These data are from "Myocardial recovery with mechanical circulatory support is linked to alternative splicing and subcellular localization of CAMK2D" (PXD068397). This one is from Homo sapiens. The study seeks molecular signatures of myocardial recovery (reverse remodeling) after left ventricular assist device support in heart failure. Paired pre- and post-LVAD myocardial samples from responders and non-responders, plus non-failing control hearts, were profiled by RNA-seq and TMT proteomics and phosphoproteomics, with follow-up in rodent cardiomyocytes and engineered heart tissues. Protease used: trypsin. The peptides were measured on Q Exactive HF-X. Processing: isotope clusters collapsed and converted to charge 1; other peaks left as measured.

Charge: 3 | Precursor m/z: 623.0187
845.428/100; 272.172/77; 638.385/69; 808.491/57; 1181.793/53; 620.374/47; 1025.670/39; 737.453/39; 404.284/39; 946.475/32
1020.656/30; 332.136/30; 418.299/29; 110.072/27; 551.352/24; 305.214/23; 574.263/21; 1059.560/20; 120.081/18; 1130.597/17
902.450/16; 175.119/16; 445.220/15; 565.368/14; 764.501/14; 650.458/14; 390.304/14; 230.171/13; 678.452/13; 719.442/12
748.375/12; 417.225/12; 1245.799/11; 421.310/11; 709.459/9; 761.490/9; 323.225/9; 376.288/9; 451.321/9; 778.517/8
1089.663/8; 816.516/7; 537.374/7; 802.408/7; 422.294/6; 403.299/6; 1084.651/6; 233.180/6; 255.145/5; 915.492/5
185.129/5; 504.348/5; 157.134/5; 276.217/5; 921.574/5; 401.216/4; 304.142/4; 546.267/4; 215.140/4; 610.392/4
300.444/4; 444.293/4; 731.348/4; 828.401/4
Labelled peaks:
175.119 → y1 +R
272.172 → y2 +P
401.216 → y3 +E
748.375 → y6 +D(-18.01)HL
845.428 → y7 +P
946.475 → y8 +T
1059.560 → y9 +I
1130.597 → y10 +A
404.284 → b1 +(+304.21)-V
551.352 → b2 +F
638.385 → b3 +S
737.453 → b4 +V
808.491 → b5 +A
921.574 → b6 +I
255.145 → y2-NH3
731.348 → y6-NH3
828.401 → y7-NH3
620.374 → b3-H2O
719.442 → b4-H2O
376.288 → a1
610.392 → a3
709.459 → a4
157.134 → int AI-CO
185.129 → int AI
215.140 → int IT
332.136 → int PD(-18.01)H
445.220 → int PD(-18.01)HL
574.263 → int PD(-18.01)HLE
110.072 → imm. H
120.081 → imm. F
305.214 → intact tag
First choice: (+304.21)-VFSVAITPD(-18.01)HLEPR
Confidence: probable
Molecular formula: C80[13C]7H136N20[15N]2O23
Monoisotopic mass: 1866.0324 Da
Bonds covered: 11 of 13
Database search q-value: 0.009
Residues whose order the peaks leave open: D9-L11